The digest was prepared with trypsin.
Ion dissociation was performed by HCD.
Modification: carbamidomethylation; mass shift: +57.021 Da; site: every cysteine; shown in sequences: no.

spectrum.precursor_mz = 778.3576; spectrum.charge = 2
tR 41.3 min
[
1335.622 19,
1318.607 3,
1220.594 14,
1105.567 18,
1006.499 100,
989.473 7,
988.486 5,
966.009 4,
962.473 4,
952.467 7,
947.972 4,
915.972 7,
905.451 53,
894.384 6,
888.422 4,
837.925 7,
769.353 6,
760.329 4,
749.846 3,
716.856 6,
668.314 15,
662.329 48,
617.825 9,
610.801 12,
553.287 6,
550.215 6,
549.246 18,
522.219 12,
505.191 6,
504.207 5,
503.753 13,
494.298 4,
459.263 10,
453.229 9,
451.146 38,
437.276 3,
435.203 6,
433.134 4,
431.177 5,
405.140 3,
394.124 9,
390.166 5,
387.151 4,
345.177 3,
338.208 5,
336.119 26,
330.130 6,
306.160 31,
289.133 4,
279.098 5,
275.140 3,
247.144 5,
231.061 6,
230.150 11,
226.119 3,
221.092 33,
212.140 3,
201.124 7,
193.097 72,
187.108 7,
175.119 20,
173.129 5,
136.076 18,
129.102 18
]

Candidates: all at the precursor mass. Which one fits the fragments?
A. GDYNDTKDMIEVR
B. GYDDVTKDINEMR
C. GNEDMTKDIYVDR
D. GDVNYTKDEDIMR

The answer is B, GYDDVTKDINEMR.

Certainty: near certain
Peak identities: 136.076 [immonium Y] | 173.129 [internal VT-CO] | 175.119 [y1+] | 193.097 [a2+] | 201.124 [internal VT] | 212.140 [internal TK-H2O] | 221.092 [b2+] | 230.150 [internal TK] | 231.061 [internal DD] | 279.098 [internal YD] | 289.133 [y2-NH3+] | 306.160 [y2+] | 330.130 [internal DDV] | 336.119 [b3+] | 345.177 [internal TKD] | 394.124 [internal YDD] | 431.177 [internal DDVT] | 433.134 [b4-H2O+] | 435.203 [y3+] | 451.146 [b4+] | 453.229 [y7++] | 503.753 [y8++] | 522.219 [a5+] | 549.246 [y4+] | 550.215 [b5+] | 553.287 [y9++] | 610.801 [y10++] | 662.329 [y5+] | 668.314 [y11++] | 749.846 [y12++] | 760.329 [y6-NH3+] | 769.353 [prec-H2O++] | 888.422 [y7-NH3+] | 894.384 [b8+] | 905.451 [y7+] | 988.486 [y8-H2O+] | 1006.499 [y8+] | 1105.567 [y9+] | 1220.594 [y10+] | 1335.622 [y11+]